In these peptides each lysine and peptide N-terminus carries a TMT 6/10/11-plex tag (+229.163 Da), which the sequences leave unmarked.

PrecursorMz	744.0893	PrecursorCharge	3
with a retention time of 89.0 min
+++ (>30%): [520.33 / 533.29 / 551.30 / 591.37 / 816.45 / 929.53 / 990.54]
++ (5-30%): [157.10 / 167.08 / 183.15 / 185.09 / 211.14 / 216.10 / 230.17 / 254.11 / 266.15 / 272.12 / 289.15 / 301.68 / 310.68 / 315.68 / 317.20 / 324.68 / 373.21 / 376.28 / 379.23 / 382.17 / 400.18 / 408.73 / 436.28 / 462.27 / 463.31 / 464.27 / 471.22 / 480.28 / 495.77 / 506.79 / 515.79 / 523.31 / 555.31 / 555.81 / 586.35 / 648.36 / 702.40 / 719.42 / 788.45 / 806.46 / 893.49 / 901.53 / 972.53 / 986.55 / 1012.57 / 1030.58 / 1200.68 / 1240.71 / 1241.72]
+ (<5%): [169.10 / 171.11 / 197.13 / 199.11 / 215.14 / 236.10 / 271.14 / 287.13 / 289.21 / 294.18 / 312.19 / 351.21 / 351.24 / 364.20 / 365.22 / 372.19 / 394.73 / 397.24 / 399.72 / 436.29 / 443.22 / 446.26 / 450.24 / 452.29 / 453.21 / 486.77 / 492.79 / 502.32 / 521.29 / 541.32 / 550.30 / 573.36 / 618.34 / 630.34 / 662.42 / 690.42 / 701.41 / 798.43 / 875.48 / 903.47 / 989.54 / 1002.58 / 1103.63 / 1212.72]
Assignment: SFSPPALTPIPSSQAGSK - almost certain, 99%
Monoisotopic mass: 2229.2411 Da
Precursor error: +2.2 ppm
Intensity explained: 83%
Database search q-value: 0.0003
Interpreted peaks: 157.10 [SP-CO internal], 167.08 [SP-H2O internal], 169.10 [PA internal], 171.11 [TP-CO internal], 183.15 [PI-CO internal], 185.09 [SP internal], 197.13 [LT-H2O internal], 199.11 [TP internal], 211.14 [PI internal], 215.14 [LT internal], 216.10 [SQ internal], 230.17 [whole tag], 254.11 [PSS-H2O internal], 266.15 [PPA internal], 272.12 [PSS internal], 287.13 [SQA internal], 289.21 [a1], 294.18 [LTP-H2O internal], 312.19 [LTP internal], 317.20 [b1], 351.21 [y5-H2O++], 376.28 [y1], 379.23 [PPAL internal], 394.73 [y6-H2O++], 400.18 [PSSQ internal], 436.28 [a2], 446.26 [b2-H2O], 463.31 [y2], 464.27 [b2], 471.22 [PSSQA internal], 480.28 [PPALT internal], 486.77 [y8-H2O++], 495.77 [y8++], 502.32 [y3-H2O], 520.33 [y3], 523.31 [a3], 533.29 [b3-H2O], 551.30 [b3], 573.36 [y4-H2O], 591.37 [y4], 630.34 [b4-H2O], 648.36 [b4], 701.41 [y5-H2O], 702.40 [y5-NH3], 719.42 [y5], 788.45 [y6-H2O], 798.43 [b6-H2O], 806.46 [y6], 816.45 [b6], 875.48 [y7-H2O], 893.49 [y7], 901.53 [a7], 929.53 [b7], 972.53 [y8-H2O], 990.54 [y8], 1002.58 [a8], 1012.57 [b8-H2O], 1030.58 [b8], 1103.63 [y9], 1200.68 [y10], 1212.72 [a10], 1240.71 [b10], 1241.72 [b10 iso1]

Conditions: The sample material stems from Drosophila melanogaster. The sample: run type: fraction series; strain: w1118; material: thorax (skeletal muscle), male; mixed conditions: age 1 week and 8 weeks; fraction: 4. The peptides result from digestion with trypsin. Acquisition details: instrument Orbitrap Fusion, fragmentation HCD.